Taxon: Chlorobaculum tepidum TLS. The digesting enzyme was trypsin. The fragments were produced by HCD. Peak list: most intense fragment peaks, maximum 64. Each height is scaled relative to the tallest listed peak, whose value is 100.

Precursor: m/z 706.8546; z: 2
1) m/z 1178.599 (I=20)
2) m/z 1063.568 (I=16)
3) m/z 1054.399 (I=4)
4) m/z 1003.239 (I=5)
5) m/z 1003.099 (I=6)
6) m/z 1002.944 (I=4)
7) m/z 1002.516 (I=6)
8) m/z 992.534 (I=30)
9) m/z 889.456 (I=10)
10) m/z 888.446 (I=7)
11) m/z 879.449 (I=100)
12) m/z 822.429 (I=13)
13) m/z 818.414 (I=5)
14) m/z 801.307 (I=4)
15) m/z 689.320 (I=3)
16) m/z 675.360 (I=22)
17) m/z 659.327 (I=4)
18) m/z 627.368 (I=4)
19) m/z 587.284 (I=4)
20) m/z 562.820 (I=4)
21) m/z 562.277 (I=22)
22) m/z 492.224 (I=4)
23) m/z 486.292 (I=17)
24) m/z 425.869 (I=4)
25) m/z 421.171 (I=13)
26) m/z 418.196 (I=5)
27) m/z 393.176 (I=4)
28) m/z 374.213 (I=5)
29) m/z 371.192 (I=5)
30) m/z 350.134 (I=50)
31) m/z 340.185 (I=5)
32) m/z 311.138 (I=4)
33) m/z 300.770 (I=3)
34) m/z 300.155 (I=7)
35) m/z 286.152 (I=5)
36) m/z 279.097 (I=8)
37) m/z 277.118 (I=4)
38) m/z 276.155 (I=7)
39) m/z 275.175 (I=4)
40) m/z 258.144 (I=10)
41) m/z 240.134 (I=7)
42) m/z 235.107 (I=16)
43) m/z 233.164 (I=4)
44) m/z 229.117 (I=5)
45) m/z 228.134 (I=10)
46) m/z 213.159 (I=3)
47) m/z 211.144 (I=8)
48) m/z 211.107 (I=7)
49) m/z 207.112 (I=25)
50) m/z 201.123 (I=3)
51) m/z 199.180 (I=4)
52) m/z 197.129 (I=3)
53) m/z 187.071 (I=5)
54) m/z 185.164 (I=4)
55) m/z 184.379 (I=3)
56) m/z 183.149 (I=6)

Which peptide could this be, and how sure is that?
AYDALGFLGMAQR
Posterior probability: 0.99
Lower-ranked matches: none

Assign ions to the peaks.
879.449 -> y8; 350.134 -> b3; 992.534 -> y9; 207.112 -> a2; 675.360 -> y6; 562.277 -> y5; 1178.599 -> y11; 235.107 -> b2; 1063.568 -> y10; 822.429 -> y7; 421.171 -> b4; 279.097 -> internal-YD; 300.155 -> internal-DAL; 187.071 -> internal-DA; 374.213 -> y3; 286.152 -> y2-NH3; 393.176 -> a4

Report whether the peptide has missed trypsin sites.
It has none.

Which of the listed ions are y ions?
y3, y5, y6, y7, y8, y9, y10 and y11.

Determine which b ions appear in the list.
b2, b3 and b4.